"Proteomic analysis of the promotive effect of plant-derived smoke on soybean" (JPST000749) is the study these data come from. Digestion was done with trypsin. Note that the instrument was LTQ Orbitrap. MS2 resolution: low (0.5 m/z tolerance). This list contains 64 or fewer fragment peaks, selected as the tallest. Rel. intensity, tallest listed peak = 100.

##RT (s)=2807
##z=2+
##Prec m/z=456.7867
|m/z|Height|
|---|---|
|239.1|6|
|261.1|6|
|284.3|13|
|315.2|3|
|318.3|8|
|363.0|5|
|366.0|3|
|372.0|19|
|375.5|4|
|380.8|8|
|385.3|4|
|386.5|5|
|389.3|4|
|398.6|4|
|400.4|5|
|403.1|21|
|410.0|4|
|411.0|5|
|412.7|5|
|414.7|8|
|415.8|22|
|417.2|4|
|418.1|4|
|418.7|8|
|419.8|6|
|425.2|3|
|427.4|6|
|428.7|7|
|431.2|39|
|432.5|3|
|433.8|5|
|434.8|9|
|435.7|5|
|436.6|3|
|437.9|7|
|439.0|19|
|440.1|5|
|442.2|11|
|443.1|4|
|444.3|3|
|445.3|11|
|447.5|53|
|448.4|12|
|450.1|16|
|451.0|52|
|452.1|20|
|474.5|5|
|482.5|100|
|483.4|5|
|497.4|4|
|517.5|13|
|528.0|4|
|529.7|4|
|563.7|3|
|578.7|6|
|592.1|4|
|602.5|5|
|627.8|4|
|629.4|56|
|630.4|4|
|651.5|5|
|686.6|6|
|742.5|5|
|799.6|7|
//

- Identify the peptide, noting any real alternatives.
  LGIFPPLR - high, 90%

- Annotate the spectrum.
  * 385.3 = y(3)
* 482.5 = y(4)
* 629.4 = y(5)
* 742.5 = y(6)
* 372.0 = y(6) 2+
* 799.6 = y(7)
* 284.3 = b(3)
* 431.2 = b(4)
* 447.5 = p-H2O 2+
* 483.4 = y(4) iso1
* 630.4 = y(5) iso1

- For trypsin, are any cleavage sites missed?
  No, none.

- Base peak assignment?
  It is y(4) at m/z 482.5: the last 4 residues (PPLR), charge 1+.

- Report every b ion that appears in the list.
  b3 and b4.